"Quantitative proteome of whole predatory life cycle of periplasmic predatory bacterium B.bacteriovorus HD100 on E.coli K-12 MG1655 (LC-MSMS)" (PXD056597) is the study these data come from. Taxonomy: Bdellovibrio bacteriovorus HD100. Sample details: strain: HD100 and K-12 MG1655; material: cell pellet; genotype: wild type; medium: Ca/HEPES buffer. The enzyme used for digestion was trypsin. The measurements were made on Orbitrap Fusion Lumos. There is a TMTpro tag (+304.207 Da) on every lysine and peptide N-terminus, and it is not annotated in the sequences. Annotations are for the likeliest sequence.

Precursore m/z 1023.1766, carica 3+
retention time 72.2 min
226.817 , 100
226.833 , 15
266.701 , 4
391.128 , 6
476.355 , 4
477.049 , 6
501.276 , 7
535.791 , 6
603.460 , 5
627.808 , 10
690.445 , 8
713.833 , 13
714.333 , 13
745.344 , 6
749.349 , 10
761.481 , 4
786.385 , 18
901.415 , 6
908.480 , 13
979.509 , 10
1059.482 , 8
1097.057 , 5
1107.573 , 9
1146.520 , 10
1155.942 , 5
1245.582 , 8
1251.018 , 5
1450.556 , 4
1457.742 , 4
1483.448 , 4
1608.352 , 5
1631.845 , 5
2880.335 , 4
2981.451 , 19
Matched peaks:
501.276: y4
786.385: y7 +GPM
901.415: y8 +D
1059.482: y10 +SA
1146.520: y11 +S
1245.582: y12 +V
1457.742: y14 +LV
908.480: b6
979.509: b7 +A
1107.573: b8 +Q
391.128: QM(ox)D internal
Candidates, best first:
* NM(ox)ITGAAQM(ox)DGAILVVSSADGPMPQTR: 0.90
Modifications: oxidation on M2 and oxidation on M9 | Protein: Elongation factor Tu (tuf, Q6MJ00) | Organism: Bdellovibrio bacteriovorus | Neutral mass: 3066.508 Da | Residues the ladder does not order: N1-A6, M9-I13, L14-V15, S18-A19, G21-M23, P24-R27